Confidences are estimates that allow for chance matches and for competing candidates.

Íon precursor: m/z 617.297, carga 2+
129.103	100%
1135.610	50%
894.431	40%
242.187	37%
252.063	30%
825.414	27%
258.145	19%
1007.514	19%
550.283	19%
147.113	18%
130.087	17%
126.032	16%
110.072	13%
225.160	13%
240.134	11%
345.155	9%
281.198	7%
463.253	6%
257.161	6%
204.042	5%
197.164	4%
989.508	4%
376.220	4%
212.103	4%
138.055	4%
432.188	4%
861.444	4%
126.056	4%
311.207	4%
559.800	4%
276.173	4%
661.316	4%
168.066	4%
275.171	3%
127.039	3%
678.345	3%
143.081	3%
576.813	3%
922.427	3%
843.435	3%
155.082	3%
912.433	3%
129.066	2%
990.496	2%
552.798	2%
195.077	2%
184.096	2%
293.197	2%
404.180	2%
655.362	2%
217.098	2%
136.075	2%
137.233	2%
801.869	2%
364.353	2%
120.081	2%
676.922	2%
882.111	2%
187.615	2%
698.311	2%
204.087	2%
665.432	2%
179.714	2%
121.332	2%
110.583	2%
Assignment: KLS(ph)FQSSTQK (prob. 0.99)
Mods: phosphorylation on S3
Molecular formula: C50H85N14O20P
Monoisotopic mass: 1232.5802 Da
Bond coverage: 8 of 9
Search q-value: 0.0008
Protein match: Inositol hexakisphosphate and diphosphoinositol-pentakisphosphate kinase (A0A913XAL8)
Location: 1316-1325
Measured neutral mass: 1232.579 Da
Residues the ladder does not order: K1-L2
Ion assignments: y1 +K (147.113), y2 +Q (275.171), y3 +T (376.220), y4 +S (463.253), y5 +S (550.283), y6 +Q (678.345), y7 +F (825.414), b2 +KL (242.187), y1-H2O (129.103), y1-NH3 (130.087), y2-H2O (257.161), y2-NH3 (258.145), y6-NH3 (661.316), y8-H3PO4 (894.431), y9-H3PO4 (1007.514), b2-NH3 (225.160), b3-H3PO4 (311.207), b8-H3PO4 (861.444), b9-H3PO4 (989.508), QSST internal (404.180), F immonium (120.081)

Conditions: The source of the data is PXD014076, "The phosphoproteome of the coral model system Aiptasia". The biological source of the sample is Exaiptasia diaphana. Sample conditions: material: whole anemones; extract: TiO2 phosphopeptide enrichment after high pH fractionation. The digestion used trypsin. Fragment peaks have been charge-reduced to 1+ wherever their charge could be determined.